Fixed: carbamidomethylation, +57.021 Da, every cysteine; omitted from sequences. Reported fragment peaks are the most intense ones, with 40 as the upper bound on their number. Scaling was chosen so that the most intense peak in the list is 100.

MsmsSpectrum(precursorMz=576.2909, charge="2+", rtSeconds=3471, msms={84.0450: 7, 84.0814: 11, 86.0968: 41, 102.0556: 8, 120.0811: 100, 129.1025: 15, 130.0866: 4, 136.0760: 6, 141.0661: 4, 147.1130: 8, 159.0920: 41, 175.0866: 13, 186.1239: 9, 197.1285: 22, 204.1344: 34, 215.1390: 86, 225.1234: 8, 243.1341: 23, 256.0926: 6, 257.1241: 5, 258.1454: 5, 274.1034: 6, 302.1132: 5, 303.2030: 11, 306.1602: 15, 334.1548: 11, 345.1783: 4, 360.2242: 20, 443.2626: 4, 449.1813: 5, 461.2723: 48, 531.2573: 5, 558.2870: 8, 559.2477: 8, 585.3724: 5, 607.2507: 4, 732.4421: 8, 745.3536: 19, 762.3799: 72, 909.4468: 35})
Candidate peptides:
  ELFWDTGVGK | secure, 99%
Formula: C54H78N12O16
Error: +1.2 ppm
Explained intensity: 89%
Backbone bonds with an ion: 7 of 9
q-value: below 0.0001
Neutral mass: 1150.567 Da
Order taken from the database: E1-L2, W4-D5
Assignments:
84.0450,Imm-E-H2O
84.0814,Imm-K-NH3
86.0968,Imm-L/I
102.0556,a1
120.0811,Imm-F
129.1025,y1-H2O
130.0866,y1-NH3
147.1130,y1
159.0920,Imm-W
186.1239,y2-H2O
204.1344,y2
215.1390,a2
225.1234,b2-H2O
243.1341,b2
256.0926,int(DTG-H2O)
258.1454,int(TGV)
274.1034,int(DTG)
302.1132,int(WD)
303.2030,y3
306.1602,int(FW-CO)
334.1548,int(FW)
360.2242,y4
443.2626,y5-H2O
449.1813,int(FWD)
461.2723,y5
558.2870,y6-H2O
745.3536,y7-NH3
762.3799,y7
909.4468,y8

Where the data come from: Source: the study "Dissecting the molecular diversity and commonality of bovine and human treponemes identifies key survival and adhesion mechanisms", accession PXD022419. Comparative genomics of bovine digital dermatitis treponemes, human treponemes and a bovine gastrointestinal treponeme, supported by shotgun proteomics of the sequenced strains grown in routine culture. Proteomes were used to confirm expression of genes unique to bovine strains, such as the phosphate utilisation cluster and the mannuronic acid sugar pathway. Sample details: organism: Treponema phagedenis; material: cell pellet. The digestion used trypsin. Source instrument: Q Exactive.